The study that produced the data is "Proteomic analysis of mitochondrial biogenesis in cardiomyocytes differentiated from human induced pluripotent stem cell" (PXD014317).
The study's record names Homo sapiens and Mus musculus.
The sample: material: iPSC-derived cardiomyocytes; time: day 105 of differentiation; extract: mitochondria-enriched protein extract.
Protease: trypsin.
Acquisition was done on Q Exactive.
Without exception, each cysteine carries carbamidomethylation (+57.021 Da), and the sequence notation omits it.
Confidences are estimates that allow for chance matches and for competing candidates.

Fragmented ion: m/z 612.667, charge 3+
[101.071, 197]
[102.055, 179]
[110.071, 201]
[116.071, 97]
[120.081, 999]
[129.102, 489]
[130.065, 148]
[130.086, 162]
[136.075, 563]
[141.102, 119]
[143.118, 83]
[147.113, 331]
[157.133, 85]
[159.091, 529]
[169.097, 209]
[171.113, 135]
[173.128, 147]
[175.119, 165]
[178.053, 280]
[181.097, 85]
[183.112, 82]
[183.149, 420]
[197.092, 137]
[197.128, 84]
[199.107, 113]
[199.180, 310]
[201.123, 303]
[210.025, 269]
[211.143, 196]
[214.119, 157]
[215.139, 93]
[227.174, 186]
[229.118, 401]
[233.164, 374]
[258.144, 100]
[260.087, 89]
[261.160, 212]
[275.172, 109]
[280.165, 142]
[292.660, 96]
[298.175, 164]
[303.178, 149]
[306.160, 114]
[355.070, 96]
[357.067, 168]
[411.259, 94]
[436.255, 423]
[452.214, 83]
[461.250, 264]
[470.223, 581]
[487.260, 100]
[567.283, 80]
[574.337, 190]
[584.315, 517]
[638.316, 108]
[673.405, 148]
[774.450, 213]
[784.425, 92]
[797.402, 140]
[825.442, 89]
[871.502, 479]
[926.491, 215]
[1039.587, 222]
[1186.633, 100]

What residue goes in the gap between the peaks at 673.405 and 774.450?
Observed 101.045, residue mass 101.048, matched to threonine (T).

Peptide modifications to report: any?
No, none.

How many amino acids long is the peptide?
17 residues long.

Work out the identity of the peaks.
470.223 = internal-PISGD | 159.091 = immonium W | 129.102 = y1-H2O | 871.502 = y7 | 436.255 = y7++ | 229.118 = b2 | 147.113 = y1 | 201.123 = a2 | 461.250 = y3 | 1039.587 = y9 | 774.450 = y6 | 101.071 = immonium Q | 574.337 = y4 | 298.175 = internal-PIS | 130.086 = y1-NH3 | 673.405 = y5 | 280.165 = internal-PIS-H2O | 797.402 = b8 | 275.172 = y2 | 258.144 = y2-NH3 | 411.259 = internal-PTVI | 260.087 = internal-SGD

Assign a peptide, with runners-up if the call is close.
LDVPISGDPAPTVIWQK (99%)

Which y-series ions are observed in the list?
y1, y2, y3, y4, y5, y6, y7 and y9.